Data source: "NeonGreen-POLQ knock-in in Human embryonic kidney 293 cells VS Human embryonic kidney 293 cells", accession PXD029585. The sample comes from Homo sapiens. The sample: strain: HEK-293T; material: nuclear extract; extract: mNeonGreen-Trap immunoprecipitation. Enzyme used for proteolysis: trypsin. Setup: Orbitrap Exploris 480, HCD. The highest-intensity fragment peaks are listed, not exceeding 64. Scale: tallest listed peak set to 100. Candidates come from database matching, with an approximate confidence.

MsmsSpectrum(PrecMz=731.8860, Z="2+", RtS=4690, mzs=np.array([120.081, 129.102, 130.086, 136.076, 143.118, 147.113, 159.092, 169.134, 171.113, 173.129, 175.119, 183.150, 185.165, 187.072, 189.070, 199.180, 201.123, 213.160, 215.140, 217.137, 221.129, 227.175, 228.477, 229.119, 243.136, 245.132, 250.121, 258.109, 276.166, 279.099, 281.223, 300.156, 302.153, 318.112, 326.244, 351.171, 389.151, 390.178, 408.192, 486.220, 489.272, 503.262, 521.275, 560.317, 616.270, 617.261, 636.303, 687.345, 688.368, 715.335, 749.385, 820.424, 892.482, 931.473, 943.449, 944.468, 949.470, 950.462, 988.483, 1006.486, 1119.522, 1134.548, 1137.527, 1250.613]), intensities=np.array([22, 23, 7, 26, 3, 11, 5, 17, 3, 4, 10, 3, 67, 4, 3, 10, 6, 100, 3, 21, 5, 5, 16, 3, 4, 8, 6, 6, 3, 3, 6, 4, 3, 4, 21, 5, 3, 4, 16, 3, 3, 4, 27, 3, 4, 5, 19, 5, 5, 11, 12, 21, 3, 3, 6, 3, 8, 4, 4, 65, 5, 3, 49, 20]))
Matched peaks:
147.11: y1
250.12: y2
351.17: y3
408.19: y4
521.28: y5
636.30: y6
749.39: y7
820.42: y8
949.47: y9
1006.49: y10
1137.53: y11
1250.61: y12
213.16: b2
326.24: b3
129.10: y1-H2O
130.09: y1-NH3
390.18: y4-H2O
503.26: y5-H2O
988.48: y10-H2O
1119.52: y11-H2O
185.17: a2
143.12: internal LG-CO
171.11: internal LG
187.07: internal GE
189.07: internal MG
199.18: internal LI-CO
201.12: internal LD-CO
217.14: internal IM-CO
227.18: internal LI
229.12: internal LD
245.13: internal IM
258.11: internal GEA
300.16: internal ALD
302.15: internal IMG
318.11: internal MGE
389.15: internal MGEA
Peptide matches:
#1 VLIMGEALDLGTCK: 99%
Chemical formula: C63H111N15O20S2; Calculated monoisotopic mass: 1461.7571 Da; Error: +0.2 ppm; Share of listed intensity explained: 75%; Backbone bonds with an ion: 12 of 13; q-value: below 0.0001; From protein: Protein MCM10 homolog (MCM10, Q7L590); Protein positions: 378-391; Species: Homo sapiens; Observed mass: 1461.757 Da